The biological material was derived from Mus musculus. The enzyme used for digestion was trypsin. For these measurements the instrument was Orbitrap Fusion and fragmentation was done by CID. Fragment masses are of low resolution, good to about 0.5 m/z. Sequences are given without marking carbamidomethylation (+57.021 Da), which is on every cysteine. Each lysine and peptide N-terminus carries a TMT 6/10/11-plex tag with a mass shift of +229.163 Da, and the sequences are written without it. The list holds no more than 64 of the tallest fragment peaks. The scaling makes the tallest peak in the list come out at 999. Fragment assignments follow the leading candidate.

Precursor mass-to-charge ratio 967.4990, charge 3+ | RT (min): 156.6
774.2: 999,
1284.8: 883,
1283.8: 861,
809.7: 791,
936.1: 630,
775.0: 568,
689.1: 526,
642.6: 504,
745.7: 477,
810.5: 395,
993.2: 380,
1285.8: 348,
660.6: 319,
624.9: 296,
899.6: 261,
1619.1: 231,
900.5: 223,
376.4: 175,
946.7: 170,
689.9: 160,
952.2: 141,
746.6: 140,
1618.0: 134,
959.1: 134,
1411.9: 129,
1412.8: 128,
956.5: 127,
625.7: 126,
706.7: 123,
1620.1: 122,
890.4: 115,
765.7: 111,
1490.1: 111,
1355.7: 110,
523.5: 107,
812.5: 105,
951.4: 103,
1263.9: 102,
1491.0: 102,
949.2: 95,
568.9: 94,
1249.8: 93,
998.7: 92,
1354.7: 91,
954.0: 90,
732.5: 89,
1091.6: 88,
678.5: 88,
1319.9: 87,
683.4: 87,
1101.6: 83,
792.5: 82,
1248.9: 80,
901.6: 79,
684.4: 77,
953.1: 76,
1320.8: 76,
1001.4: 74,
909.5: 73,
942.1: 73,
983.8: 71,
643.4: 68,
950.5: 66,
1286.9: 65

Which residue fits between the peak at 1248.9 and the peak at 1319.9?
Observed difference: 71.0. Matching residue: alanine (A). Residue mass: 71.0.

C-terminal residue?
Lysine (K)

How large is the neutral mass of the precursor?
M = (m/z − 1.00728) × 3 = 2899.475 Da.

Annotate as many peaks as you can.
376.4,y1
523.5,y2
624.9,b9^2
642.6,y9^2
660.6,b10^2
683.4,y3
689.1,b11^2
706.7,y11^2
732.5,b4
745.7,b12^2
774.2,b13^2
809.7,b14^2
812.5,y4
899.6,y5
952.2,b17^2
998.7,y6
1248.9,b9
1283.8,y9
1319.9,b10
1320.8,b10 M+1
1354.7,y10
1411.9,y11
1412.8,y11 M+1
1490.1,b12
1491.0,b12 M+1
1618.0,b14

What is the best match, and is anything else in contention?
QFQVSAMNIAGLGAPSTVSECFK
Confidence in the match: 99%

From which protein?
Myomesin-1 (Myom1, Q62234), residues 990 to 1012.

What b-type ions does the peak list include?
b4, b9, b10, b11, b12, b13, b14 and b17.

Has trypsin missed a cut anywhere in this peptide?
The peptide contains none.

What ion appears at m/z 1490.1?
m/z 1490.1: b12, the first 12 residues (QFQVSAMNIAGL), charge 1+.